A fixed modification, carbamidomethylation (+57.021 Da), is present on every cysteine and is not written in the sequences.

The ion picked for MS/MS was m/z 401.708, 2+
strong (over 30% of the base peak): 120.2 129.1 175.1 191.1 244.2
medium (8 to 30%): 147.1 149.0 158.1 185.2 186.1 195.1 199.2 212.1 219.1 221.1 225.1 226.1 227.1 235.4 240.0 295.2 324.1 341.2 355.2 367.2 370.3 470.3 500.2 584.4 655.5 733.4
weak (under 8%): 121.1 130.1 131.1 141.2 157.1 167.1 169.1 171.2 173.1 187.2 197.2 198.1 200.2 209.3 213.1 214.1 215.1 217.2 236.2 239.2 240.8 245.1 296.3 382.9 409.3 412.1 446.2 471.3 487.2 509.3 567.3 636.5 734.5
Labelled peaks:
ion	m/z
y1	147.1
y2	244.2
y4	470.3
y5	584.4
y6	655.5
b2	219.1
y1-H2O	129.1
y2-H2O	226.1
y3-H2O	355.2
y5-NH3	567.3
a2	191.1
y4 isotope	471.3
Best hit: FANPEPK
Chance of being right: 99%
Mods: none
Elemental formula: C37H55N9O11
Calculated monoisotopic mass: 801.4021 Da
Share of listed intensity explained: 36%
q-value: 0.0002
Neutral mass: 801.401 Da
Order not fixed by the main ion series: P4-E5

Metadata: The sample material stems from Mycolicibacterium smegmatis. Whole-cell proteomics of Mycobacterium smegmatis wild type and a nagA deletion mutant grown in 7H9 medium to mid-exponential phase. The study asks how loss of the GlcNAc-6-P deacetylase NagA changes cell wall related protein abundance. The sample: material: whole cells; medium: Middlebrook 7H9; time: mid-exponential phase (OD600 0.8); genotype: wild type. The proteins underwent trypsin digestion. The experiment used Orbitrap Fusion as its mass spectrometer. Fragment m/z values are accurate only to about 0.5.